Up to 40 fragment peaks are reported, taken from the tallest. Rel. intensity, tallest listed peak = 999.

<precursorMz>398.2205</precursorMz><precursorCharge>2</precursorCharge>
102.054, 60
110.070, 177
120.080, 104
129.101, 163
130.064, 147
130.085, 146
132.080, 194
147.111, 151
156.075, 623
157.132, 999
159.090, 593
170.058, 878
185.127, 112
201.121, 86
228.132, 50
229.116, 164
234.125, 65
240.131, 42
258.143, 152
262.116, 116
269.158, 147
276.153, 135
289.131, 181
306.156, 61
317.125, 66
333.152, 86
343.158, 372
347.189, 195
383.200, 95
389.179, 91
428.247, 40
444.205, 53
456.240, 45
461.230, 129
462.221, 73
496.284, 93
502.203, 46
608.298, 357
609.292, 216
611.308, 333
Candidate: AIDLNIH (prob. 99%)
Elemental formula: C35H58N10O11 | Precursor mass error: -2.8 ppm | Share of listed intensity explained: 40% | Taxon: Blautia producta | Termini: one end was not made by the enzyme | Order not shown by the fragments: A1-I2
Peaks accounted for: imm(H) 110.070, y1 156.075, a2 157.132, b2 185.127, y4-NH3++ 240.131, y2 269.158, y5++ 306.156, int. DLN 343.158, y3 383.200, int. IDLN 456.240, y4 496.284, y5 611.308

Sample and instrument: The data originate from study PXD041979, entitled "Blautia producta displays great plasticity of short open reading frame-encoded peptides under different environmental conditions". Origin (species): Blautia producta ATCC 27340 = DSM 2950. Experimental condition: strain: DSM 2950; genome: CP039126; material: cells; time: exponential phase; medium: YCFA; extract: low-molecular-weight fraction, basic depletion (ACN/TEAB). Proteins were subjected to digestion with trypsin. Dissociation method: HCD.